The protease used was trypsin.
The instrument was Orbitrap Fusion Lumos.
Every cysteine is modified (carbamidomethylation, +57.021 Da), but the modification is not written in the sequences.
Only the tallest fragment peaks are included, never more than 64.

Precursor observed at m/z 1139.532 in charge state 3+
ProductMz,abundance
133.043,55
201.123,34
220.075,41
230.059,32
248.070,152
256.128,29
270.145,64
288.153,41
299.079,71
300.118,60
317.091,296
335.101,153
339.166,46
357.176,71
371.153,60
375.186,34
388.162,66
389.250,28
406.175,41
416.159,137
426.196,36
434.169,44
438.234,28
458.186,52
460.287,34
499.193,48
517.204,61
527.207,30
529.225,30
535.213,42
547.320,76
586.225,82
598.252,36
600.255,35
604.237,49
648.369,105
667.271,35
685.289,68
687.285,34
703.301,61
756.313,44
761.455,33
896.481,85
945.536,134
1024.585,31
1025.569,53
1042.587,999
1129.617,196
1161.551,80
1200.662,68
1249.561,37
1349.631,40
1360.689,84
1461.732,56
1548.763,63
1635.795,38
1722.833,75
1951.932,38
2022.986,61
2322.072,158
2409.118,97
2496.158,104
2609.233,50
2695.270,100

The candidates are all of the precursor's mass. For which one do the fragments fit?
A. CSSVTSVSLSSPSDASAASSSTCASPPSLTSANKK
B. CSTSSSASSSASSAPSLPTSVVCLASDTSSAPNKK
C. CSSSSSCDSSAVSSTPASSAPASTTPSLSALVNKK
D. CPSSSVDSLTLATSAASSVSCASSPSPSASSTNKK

A
Matching the b and y ions to the spectrum gives 25 for A, 2 for B, 3 for C and 1 for D.

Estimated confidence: confident, 99%
Labelled peaks:
- y(10), 1042.587
- b(3)-18, 317.091
- y(11), 1129.617
- y(24), 2322.072
- b(3), 335.101
- b(2), 248.070
- b(4)-18, 416.159
- y(9), 945.536
- y(6), 648.369
- y(26), 2496.158
- y(25), 2409.118
- y(13), 1360.689
- y(24)^2, 1161.551
- y(5), 547.320
- y(17), 1722.833
- y(12), 1200.662
- SVT-18 internal, 270.145
- y(15), 1548.763
- y(21), 2022.986
- b(5)-18, 517.204
- b(7)-18, 703.301
- PSD internal, 300.118
- PSDA internal, 371.153
- y(14), 1461.732
- a(1), 133.043
- y(10)-17, 1025.569
- PSDAS internal, 458.186
- y(27), 2609.233
- b(6)-18, 604.237
- b(4), 434.169
- b(5), 535.213
- SVT internal, 288.153
- a(2), 220.075
- a(4), 406.175
- y(16), 1635.795
- y(20), 1951.932
- VT internal, 201.123
- y(4), 460.287
- SSVT internal, 375.186
- y(7), 761.455
- b(2)-18, 230.059
- y(10)-18, 1024.585
- PSDASA internal, 529.225
- ASP internal, 256.128
- y(3), 389.250